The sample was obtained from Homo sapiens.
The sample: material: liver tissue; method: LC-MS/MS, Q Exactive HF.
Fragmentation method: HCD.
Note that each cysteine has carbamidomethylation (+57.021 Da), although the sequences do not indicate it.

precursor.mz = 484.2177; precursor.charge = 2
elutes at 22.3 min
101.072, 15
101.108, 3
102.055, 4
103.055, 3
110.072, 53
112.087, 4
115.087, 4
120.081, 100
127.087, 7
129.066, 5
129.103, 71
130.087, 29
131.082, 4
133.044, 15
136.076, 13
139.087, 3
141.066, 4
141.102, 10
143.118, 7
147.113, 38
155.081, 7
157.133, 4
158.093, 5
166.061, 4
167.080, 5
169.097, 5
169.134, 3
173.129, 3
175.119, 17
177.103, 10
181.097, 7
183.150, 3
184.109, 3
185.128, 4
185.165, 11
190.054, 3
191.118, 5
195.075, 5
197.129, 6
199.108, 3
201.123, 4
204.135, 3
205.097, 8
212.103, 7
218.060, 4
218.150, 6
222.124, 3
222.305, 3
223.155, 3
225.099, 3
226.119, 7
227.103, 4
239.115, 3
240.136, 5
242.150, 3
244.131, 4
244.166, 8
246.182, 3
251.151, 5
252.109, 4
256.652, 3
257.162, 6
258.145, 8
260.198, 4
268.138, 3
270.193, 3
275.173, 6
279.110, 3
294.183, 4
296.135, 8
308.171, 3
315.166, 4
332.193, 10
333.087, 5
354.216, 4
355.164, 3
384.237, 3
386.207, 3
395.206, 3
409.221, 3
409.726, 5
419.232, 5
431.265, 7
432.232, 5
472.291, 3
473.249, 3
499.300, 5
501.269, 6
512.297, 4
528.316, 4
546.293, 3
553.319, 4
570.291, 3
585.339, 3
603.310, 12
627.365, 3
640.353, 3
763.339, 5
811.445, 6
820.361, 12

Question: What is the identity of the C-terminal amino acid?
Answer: It is lysine (K).

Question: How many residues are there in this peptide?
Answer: 9 residues long.

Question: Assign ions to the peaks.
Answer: y1 = 147.113, y2 = 218.150, y3 = 332.193, y4 = 431.265, y5 = 546.293, y6 = 603.310, y7 = 763.339, y8 = 820.361, b2 = 205.097, y1-H2O = 129.103, y1-NH3 = 130.087, y2-NH3 = 201.123, y3-NH3 = 315.166, a2 = 177.103, int(CGD) = 333.087, imm. K = 101.108, imm. F = 120.081, imm. C(cam) = 133.044

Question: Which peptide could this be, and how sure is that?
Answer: FGCGDVNAK
Match probability: 99%

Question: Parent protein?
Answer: KN motif and ankyrin repeat domain-containing protein 1 (KANK1, Q14678), residues 1221 to 1229.